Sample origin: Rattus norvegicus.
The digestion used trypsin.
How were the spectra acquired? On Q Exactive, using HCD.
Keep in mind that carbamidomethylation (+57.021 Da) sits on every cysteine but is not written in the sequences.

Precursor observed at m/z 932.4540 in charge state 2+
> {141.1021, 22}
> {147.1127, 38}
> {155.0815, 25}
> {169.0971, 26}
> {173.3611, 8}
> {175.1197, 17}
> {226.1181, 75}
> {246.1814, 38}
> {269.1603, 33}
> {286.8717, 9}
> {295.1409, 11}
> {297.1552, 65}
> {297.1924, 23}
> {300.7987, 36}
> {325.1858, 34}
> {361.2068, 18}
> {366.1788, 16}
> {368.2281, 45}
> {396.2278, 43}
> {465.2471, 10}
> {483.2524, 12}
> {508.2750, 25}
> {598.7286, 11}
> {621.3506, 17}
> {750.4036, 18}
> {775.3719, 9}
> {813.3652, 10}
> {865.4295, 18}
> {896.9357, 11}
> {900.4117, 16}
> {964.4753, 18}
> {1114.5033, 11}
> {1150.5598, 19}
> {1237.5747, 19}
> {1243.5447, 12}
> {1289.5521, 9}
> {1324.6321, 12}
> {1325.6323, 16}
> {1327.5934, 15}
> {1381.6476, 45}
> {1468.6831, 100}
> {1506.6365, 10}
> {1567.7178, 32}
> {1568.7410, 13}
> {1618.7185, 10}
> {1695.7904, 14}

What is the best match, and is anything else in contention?
APGAVSGSSGEVDELFDVK (prob. 99%)

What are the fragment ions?
a2 at 141.1021, y1 at 147.1127, internal-PG at 155.0815, b2 at 169.0971, b3 at 226.1181, y2 at 246.1814, a4 at 269.1603, b4 at 297.1552, internal-PGAV at 325.1858, y3 at 361.2068, a5 at 368.2281, b5 at 396.2278, b6-18 at 465.2471, b6 at 483.2524, y4 at 508.2750, y5 at 621.3506, y6 at 750.4036, y15-18(2+) at 775.3719, y7 at 865.4295, y18(2+) at 896.9357, b11 at 900.4117, b13 at 1114.5033, y10 at 1150.5598, y11 at 1237.5747, b14 at 1243.5447, y12 at 1324.6321, y12 iso1 at 1325.6323, y13 at 1381.6476, y14 at 1468.6831, b17 at 1618.7185, y17 at 1695.7904

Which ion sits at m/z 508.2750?
The peak at m/z 508.2750 is the ion y4, which here means the last 4 residues (FDVK), charge 1+.

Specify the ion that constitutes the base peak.
The signal at m/z 1468.6831 corresponds to y14, namely the last 14 residues (SGSSGEVDELFDVK), charge 1+.